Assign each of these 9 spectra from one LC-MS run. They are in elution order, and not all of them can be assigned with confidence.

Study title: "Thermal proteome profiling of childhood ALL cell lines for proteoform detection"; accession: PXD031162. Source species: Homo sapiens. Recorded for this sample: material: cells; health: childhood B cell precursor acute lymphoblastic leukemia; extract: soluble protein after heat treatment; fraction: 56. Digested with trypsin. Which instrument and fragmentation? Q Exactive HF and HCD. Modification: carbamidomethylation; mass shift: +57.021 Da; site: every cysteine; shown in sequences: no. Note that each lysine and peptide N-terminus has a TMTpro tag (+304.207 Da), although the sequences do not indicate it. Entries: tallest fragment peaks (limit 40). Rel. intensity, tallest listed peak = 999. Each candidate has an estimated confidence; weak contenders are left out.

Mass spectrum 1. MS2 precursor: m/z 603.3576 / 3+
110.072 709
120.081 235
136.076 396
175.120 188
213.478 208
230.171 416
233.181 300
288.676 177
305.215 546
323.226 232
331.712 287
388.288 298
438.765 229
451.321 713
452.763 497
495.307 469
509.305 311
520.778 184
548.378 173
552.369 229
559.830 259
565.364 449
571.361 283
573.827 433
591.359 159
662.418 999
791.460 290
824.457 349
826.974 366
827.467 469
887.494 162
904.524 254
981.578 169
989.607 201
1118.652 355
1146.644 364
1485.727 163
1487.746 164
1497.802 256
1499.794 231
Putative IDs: none found

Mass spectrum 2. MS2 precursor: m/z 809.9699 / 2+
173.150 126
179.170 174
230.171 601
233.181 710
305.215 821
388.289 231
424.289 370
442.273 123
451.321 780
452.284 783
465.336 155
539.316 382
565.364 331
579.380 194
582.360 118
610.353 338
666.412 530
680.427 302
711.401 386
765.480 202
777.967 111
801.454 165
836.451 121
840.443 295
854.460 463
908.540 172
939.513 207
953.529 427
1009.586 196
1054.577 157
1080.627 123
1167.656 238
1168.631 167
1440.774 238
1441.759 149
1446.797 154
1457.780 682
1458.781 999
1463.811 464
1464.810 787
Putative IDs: {"FSATE[+14.0157]VTNK": "90%"}
Modifications: methylation on E5 | Species: Homo sapiens
Annotation: 305.215 (intact tag) | 424.289 (a1) | 451.321 (y1) | 452.284 (b1) | 539.316 (b2) | 565.364 (y2) | 582.360 (a3) | 610.353 (b3) | 666.412 (y3) | 711.401 (b4) | 765.480 (y4) | 801.454 (precursor-NH3²⁺) | 836.451 (b5-H2O) | 854.460 (b5) | 908.540 (y5) | 953.529 (b6) | 1009.586 (y6) | 1054.577 (b7) | 1080.627 (y7) | 1167.656 (y8)

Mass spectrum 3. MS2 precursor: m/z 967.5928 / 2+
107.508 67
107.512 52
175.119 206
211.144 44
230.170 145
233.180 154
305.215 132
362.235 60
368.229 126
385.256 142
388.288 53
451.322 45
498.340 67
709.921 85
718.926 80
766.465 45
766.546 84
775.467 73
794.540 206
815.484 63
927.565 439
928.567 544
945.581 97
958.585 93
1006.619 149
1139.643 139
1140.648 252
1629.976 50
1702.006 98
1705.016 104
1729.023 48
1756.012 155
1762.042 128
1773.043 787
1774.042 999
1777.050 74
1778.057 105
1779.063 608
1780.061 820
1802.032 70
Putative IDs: {"GKPDLNTTLPIR selected as M+1": "99%"}
Modifications: only the fixed ones | Species: Homo sapiens
Annotation: 175.119 (y1) | 305.215 (intact tag) | 362.235 (b1) | 368.229 (y3-NH3) | 385.256 (y3) | 498.340 (y4) | 766.546 (a2) | 794.540 (b2) | 927.565 (y8) | 928.567 (y8 13C) | 958.585 (precursor-NH3²⁺) | 1006.619 (b4) | 1139.643 (y10) | 1140.648 (y10 13C)

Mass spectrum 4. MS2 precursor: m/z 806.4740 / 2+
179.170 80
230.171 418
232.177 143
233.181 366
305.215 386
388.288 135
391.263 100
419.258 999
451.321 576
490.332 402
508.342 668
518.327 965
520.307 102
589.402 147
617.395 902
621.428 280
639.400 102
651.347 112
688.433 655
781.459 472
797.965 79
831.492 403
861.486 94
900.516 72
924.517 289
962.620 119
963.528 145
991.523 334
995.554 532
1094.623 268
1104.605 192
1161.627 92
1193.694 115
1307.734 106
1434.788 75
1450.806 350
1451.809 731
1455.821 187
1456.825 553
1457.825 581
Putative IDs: {"NVVAE[+14.0157]CLGK": "90%"}
Modifications: methylation on E5 | Species: Homo sapiens
Annotation: 305.215 (intact tag) | 391.263 (a1) | 419.258 (b1) | 451.321 (y1) | 490.332 (a2) | 508.342 (y2) | 518.327 (b2) | 589.402 (a3) | 617.395 (b3) | 621.428 (y3) | 688.433 (b4) | 781.459 (y4) | 797.965 (precursor-NH3²⁺) | 831.492 (b5) | 924.517 (y5) | 963.528 (a6) | 991.523 (b6) | 995.554 (y6) | 1094.623 (y7) | 1104.605 (b7) | 1161.627 (b8) | 1193.694 (y8)

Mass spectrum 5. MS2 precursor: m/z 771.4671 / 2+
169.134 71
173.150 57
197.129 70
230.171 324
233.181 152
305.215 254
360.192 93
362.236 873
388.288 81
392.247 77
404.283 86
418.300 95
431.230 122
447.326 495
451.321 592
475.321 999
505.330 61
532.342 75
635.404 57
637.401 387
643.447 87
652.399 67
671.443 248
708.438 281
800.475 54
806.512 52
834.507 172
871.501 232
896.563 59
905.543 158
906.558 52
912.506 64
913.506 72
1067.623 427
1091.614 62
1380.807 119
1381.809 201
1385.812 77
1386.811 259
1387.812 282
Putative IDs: {"GIPVYAWK": "90%"}
Modifications: only the fixed ones | Species: Homo sapiens
Annotation: 169.134 (int PV-CO) | 197.129 (int PV) | 305.215 (intact tag) | 360.192 (int PVY) | 362.236 (b1) | 431.230 (int PVYA) | 447.326 (a2) | 451.321 (y1) | 475.321 (b2) | 637.401 (y2) | 643.447 (a4) | 671.443 (b4) | 708.438 (y3) | 806.512 (a5) | 834.507 (b5) | 871.501 (y4) | 905.543 (b6) | 1067.623 (y6) | 1091.614 (b7)

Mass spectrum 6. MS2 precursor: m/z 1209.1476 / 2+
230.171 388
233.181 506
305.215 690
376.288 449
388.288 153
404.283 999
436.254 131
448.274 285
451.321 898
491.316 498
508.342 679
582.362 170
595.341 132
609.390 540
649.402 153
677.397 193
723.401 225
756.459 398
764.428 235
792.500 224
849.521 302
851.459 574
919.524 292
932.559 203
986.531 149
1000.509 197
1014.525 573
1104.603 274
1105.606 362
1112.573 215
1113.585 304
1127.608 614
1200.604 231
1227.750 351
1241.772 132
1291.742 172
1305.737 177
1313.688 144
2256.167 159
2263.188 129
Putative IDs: {"VSWSSFNSLGQYFTGK selected as M+1": "99%"}
Modifications: only the fixed ones | Species: Homo sapiens
Annotation: 305.215 (intact tag) | 376.288 (a1) | 404.283 (b1) | 451.321 (y1) | 491.316 (b2) | 508.342 (y2) | 609.390 (y3) | 649.402 (a3) | 677.397 (b3) | 756.459 (y4) | 764.428 (b4) | 851.459 (b5) | 919.524 (y5) | 1104.603 (y7) | 1105.606 (y7 13C) | 1112.573 (b7) | 1113.585 (b7 13C)

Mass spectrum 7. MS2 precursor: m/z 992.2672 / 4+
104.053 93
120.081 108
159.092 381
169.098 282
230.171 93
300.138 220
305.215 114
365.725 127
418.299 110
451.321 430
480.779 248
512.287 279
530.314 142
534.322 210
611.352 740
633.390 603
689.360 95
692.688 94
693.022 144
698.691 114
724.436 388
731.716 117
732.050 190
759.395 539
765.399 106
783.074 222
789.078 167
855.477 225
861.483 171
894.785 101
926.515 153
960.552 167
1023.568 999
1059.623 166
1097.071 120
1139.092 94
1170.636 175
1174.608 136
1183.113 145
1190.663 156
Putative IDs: {"TQVPMVVMPHGGPHSSFVTAWMLFPAMLCK selected as M+1": "99%"}
Modifications: only the fixed ones | Species: Homo sapiens
Annotation: 104.053 (M immonium) | 120.081 (F immonium) | 159.092 (W immonium) | 169.098 (int PA) | 300.138 (int PAM) | 305.215 (intact tag) | 451.321 (y1) | 512.287 (y6²⁺) | 534.322 (b2) | 611.352 (y2) | 633.390 (b3) | 698.691 (b17³⁺) | 724.436 (y3) | 731.716 (b18³⁺) | 732.050 (b18³⁺ 13C) | 765.399 (b19³⁺) | 789.078 (b20³⁺) | 855.477 (y4) | 861.483 (b5) | 894.785 (b22³⁺) | 926.515 (y5) | 960.552 (b6) | 1023.568 (y6) | 1059.623 (b7) | 1097.071 (b18²⁺) | 1170.636 (y7) | 1174.608 (b20-NH3²⁺) | 1183.113 (b20²⁺) | 1190.663 (b8)

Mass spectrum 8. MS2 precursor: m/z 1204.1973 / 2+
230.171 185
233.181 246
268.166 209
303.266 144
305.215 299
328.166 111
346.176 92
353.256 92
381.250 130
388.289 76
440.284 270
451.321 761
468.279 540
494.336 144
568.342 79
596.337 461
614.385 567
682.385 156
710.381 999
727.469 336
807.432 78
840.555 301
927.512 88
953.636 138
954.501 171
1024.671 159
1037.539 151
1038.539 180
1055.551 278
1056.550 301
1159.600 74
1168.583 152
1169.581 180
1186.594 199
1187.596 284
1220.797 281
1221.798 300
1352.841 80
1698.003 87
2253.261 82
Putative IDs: {"YQNPFTMPVAILLYK selected as M+1": "99%"}
Modifications: only the fixed ones | Species: Homo sapiens
Annotation: 268.166 (int PVA) | 305.215 (intact tag) | 328.166 (int PFT-H2O) | 346.176 (int PFT) | 381.250 (int PVAI) | 440.284 (a1) | 451.321 (y1) | 468.279 (b1) | 494.336 (int PVAIL) | 568.342 (a2) | 596.337 (b2) | 614.385 (y2) | 682.385 (a3) | 710.381 (b3) | 727.469 (y3) | 807.432 (b4) | 840.555 (y4) | 953.636 (y5) | 954.501 (b5) | 1024.671 (y6) | 1037.539 (b6-H2O) | 1038.539 (b6-H2O 13C) | 1055.551 (b6) | 1056.550 (b6 13C) | 1168.583 (b7-H2O) | 1169.581 (b7-H2O 13C) | 1186.594 (b7) | 1187.596 (b7 13C) | 1220.797 (y8) | 1221.798 (y8 13C)

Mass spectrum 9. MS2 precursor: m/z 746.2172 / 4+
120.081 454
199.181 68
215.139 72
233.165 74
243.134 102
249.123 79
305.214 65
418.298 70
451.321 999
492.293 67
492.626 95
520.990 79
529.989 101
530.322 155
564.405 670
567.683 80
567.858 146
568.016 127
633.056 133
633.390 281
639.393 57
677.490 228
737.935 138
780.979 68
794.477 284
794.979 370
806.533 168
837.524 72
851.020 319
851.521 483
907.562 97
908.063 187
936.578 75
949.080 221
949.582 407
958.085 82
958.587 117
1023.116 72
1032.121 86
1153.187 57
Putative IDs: {"LIVNRPHPWGLLITFIELIK selected as M+1": "99%"}
Modifications: only the fixed ones | Species: Homo sapiens
Annotation: 120.081 (F immonium) | 215.139 (int IT) | 243.134 (int IE) | 249.123 (int TF) | 305.214 (intact tag) | 418.298 (b1) | 451.321 (y1) | 492.293 (b10³⁺) | 492.626 (b10³⁺ 13C) | 529.989 (b11³⁺) | 530.322 (b11³⁺ 13C) | 564.405 (y2) | 567.683 (b12³⁺) | 567.858 (b7²⁺) | 568.016 (b12³⁺ 13C) | 677.490 (y3) | 737.935 (b10²⁺) | 794.477 (b11²⁺) | 794.979 (b11²⁺ 13C) | 806.533 (y4) | 851.020 (b12²⁺) | 851.521 (b12²⁺ 13C) | 907.562 (b13²⁺) | 908.063 (b13²⁺ 13C) | 949.080 (b14-H2O²⁺) | 949.582 (b14-H2O²⁺ 13C) | 958.085 (b14²⁺) | 958.587 (b14²⁺ 13C) | 1023.116 (b15-NH3²⁺) | 1032.121 (y15-H2O²⁺)